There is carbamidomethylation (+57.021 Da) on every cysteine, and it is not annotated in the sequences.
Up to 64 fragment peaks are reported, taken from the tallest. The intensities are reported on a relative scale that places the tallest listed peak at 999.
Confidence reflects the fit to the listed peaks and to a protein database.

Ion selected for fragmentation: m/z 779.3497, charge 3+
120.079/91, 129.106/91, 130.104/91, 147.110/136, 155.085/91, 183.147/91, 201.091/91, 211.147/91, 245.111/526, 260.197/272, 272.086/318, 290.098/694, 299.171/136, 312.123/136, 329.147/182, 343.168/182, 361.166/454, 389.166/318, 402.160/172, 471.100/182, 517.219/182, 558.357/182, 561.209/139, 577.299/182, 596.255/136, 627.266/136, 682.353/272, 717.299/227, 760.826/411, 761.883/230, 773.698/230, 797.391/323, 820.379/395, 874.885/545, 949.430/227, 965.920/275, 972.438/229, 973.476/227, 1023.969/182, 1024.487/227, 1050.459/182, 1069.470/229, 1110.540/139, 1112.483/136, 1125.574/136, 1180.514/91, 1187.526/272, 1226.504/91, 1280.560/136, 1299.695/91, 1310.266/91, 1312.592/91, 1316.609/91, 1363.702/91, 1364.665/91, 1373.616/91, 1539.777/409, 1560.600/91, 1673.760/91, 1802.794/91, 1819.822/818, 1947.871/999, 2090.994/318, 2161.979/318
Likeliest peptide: SSDVQAEVFGEHTEPCSSEIK
Probability: 99%
Modifications: only the fixed ones
Formula: C97H150N26O39S
Precursor mass error: -0.1 ppm
Share of listed intensity explained: 51%
Bonds covered: 15 of 20
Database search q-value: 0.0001
Precursor neutral mass: 2335.027 Da
Marked peaks:
imm F 120.079
y1 147.110
y2 260.197
b3-H2O 272.086
b3 290.098
internal VQA 299.171
internal QAE 329.147
a4 361.166
b4 389.166
b5 517.219
b7 717.299
y13(2+) 760.826
precursor-NH3(3+) 773.698
y7 820.379
y15(2+) 874.885
y8 949.430
b18-NH3(2+) 965.920
y18(2+) 1023.969
y18(2+) M+1 1024.487
y9 1050.459
y10 1187.526
y11 1316.609
y12 1373.616
y16-NH3 1802.794
y16 1819.822
y19 2161.979

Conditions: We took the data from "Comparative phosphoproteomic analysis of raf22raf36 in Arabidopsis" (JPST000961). The biological material was derived from Arabidopsis thaliana. Digestion: trypsin. What were the spectra measured on? TripleTOF 5600.